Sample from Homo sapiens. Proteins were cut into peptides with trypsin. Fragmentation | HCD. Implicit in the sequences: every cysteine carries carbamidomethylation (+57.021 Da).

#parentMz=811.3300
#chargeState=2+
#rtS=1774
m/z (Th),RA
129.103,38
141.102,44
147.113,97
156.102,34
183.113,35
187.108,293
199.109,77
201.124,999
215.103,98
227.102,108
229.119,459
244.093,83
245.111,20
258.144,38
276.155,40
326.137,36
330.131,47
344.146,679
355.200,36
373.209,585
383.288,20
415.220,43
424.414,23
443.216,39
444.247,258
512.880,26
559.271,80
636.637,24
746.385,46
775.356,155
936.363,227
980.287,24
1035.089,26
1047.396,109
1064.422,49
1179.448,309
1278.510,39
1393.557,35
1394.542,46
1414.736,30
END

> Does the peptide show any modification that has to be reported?
Yes, it bears deamidation on Q6.

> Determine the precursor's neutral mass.
1620.645 Da, from (m/z − 1.00728) × 2.

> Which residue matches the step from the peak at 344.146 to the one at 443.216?
A gap of 99.070 fits valine (V), residue mass 99.068.

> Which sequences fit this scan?
DIDVDQ[+0.9840]CSEDAPEK
Estimated confidence: 99%

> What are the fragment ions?
201.124: a2; 344.146: b3; 373.209: y3; 229.119: b2; 1179.448: y10; 187.108: internal DV-CO; 444.247: y4; 775.356: y7; 1047.396: y9-NH3; 227.102: internal PE; 215.103: internal DV; 147.113: y1; 559.271: y5; 199.109: internal PE-CO; 1064.422: y9; 330.131: internal DVD; 415.220: a4; 276.155: y2; 1278.510: y11; 443.216: b4; 129.103: y1-H2O; 258.144: y2-H2O; 326.137: b3-H2O; 355.200: y3-H2O; 1393.557: y12

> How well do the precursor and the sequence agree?
The calculated value is m/z 811.3303, and the resulting error is -0.4 ppm.

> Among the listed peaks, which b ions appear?
b2, b3 and b4.